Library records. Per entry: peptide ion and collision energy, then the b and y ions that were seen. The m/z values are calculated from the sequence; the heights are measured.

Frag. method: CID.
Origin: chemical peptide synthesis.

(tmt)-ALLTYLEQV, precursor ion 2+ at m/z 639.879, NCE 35
246.145		15 y2
375.187		9 y3
414.291		2 b2
488.271		9 y4
527.375		19 b3
628.423		19 b4
651.335		6 y5
752.383		6 y6
791.486		64 b5
904.570		100 b6
1033.613		64 b7
1161.672		2 b8

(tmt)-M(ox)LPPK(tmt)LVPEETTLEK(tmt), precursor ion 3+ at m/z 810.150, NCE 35
376.276		11 y1
377.206		7 b1
475.274		1 y6²⁺
490.290		10 b2
505.318		9 y2
521.330		6 b5²⁺
539.795		2 y7²⁺
577.872		27 b6²⁺
588.321		5 y8²⁺
618.402		7 y3
627.406		100 b7²⁺
637.856		2 y9²⁺
694.398		1 y10²⁺
719.450		7 y4
740.454		6 b9²⁺
820.498		8 y5
855.499		3 b11²⁺
873.027		2 y11²⁺
906.023		6 b12²⁺
921.553		5 y12²⁺
949.540		9 y6
962.565		5 b13²⁺
970.079		22 y13²⁺
1026.621		9 y14²⁺
1027.086		20 b14²⁺
1078.583		2 y7
1175.636		70 y8
1253.806		4 b7
1274.704		4 y9
1387.788		2 y10

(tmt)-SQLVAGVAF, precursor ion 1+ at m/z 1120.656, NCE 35
445.261		14 b2
558.345		29 b3
657.413		48 b4
728.450		39 b5
785.472		63 b6
884.540		100 b7
955.577		70 b8

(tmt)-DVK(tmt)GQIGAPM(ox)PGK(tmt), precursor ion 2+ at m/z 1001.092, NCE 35
530.350		57 y3
774.438		43 y5
801.523		29 b3
828.997		86 y12²⁺
902.497		29 y7
986.604		14 b5
1099.688		29 b6
1156.709		14 b7
1200.661		14 y10
1227.746		100 b8
1471.834		14 b10

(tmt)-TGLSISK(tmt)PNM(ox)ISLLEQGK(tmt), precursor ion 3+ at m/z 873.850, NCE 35
433.297		1 y2
561.356		2 y3
573.368		3 b7²⁺
678.916		1 b9²⁺
690.398		3 y4
752.434		1 b10²⁺
803.482		2 y5
808.976		2 b11²⁺
852.492		100 b12²⁺
909.034		2 b13²⁺
916.567		2 y6
960.055		2 y13²⁺
965.576		1 b14²⁺
1003.599		2 y7
1030.097		3 b15²⁺
1060.114		1 y15²⁺
1094.127		2 b16²⁺
1145.729		2 b7
1474.814		1 y11

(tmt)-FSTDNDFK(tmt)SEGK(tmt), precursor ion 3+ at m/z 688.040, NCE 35
376.276		2 y1
377.239		4 b1
433.297		9 y2
464.271		2 b2
503.818		4 y5²⁺
562.340		2 y3
565.318		2 b3
577.353		100 y6²⁺
634.866		3 y7²⁺
649.372		8 y4
680.345		10 b4
691.888		2 y8²⁺
707.374		9 b8²⁺
749.401		3 y9²⁺
750.890		3 b9²⁺
794.388		2 b5
799.925		3 y10²⁺
815.412		7 b10²⁺
843.441		9 y11²⁺
843.922		11 b11²⁺
909.415		34 b6

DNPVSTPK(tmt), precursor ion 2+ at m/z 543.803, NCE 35
230.077		3 b2
327.130		1 b3
331.208		1 y4²⁺
376.276		5 y1
426.198		25 b4
429.268		56 y6²⁺
473.328		100 y2
486.290		3 y7²⁺
513.230		24 b5
574.376		18 y3
614.278		29 b6
661.408		25 y4
760.477		1 y5
857.529		1 y6

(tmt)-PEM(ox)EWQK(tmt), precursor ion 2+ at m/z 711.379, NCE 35
327.223		2 b1
376.276		58 y1
456.266		98 b2
504.334		29 y2
603.301		17 b3
690.414		100 y3
732.344		41 b4
819.456		36 y4
918.423		20 b5
966.492		43 y5
1046.481		31 b6
1095.534		5 y6

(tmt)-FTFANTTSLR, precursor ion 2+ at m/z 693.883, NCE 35
288.203		5 y2
375.235		6 y3
377.239		44 b1
476.283		5 y4
478.286		33 b2
577.330		10 y5
625.355		30 b3
696.392		10 b4
762.410		37 y7
810.435		34 b5
909.479		53 y8
911.482		16 b6
1010.527		100 y9
1012.530		24 b7
1099.562		29 b8
1212.646		12 b9

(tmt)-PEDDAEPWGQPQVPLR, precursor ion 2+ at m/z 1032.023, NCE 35
385.256		7 y3
456.266		10 b2
484.324		2 y4
571.292		45 b3
589.327		3 y10²⁺
686.319		67 b4
709.436		31 y6
757.357		16 b5
837.494		4 y7
868.916		3 y15²⁺
886.399		68 b6
894.516		14 y8
983.452		3 b7
1080.595		3 y9
1169.531		8 b8
1177.648		100 y10
1226.553		6 b9
1306.690		9 y11
1354.611		27 b10
1377.727		59 y12
1492.754		37 y13
1579.723		3 b12
1607.781		8 y14
1678.791		7 b13
1888.928		5 b15

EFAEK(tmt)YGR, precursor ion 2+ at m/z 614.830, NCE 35
175.119		1 y1
232.140		4 y2
277.118		2 b2
376.734		56 y4²⁺
395.204		4 y3
417.732		1 b5²⁺
441.256		3 y5²⁺
477.198		13 b4
499.263		3 b6²⁺
527.774		6 b7²⁺
550.309		100 y7²⁺
752.462		4 y4
834.456		9 b5
881.504		2 y5
952.541		5 y6
997.519		3 b6
1054.541		18 b7
1099.610		1 y7

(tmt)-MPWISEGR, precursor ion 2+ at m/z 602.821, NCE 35
175.119		2 y1
232.140		23 y2
361.211		40 b1
422.719		2 y7²⁺
448.215		4 y4
458.263		2 b2
561.299		6 y5
644.343		11 b3
747.378		3 y6
757.427		16 b4
844.459		100 b5
973.501		27 b6
1030.523		5 b7

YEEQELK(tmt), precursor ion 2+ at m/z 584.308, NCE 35
293.113		16 b2
373.734		2 y4²⁺
376.276		100 y1
422.156		13 b3
438.255		9 y5²⁺
489.360		66 y2
502.777		5 y6²⁺
550.214		16 b4
618.402		31 y3
679.257		25 b5
746.461		20 y4
792.341		32 b6
875.504		18 y5
1004.546		2 y6

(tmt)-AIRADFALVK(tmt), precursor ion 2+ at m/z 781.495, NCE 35
301.207		4 b1
376.276		53 y1
414.291		5 b2
475.344		18 y2
544.327		4 b8²⁺
570.393		10 b3
574.853		5 y8²⁺
588.428		12 y3
593.861		12 b9²⁺
631.395		4 y9²⁺
641.430		4 b4
659.465		13 y4
756.457		100 b5
806.534		91 y5
903.525		7 b6
921.561		6 y6
974.562		7 b7
992.598		13 y7
1087.646		16 b8
1148.699		1 y8
1186.715		35 b9
1261.783		1 y9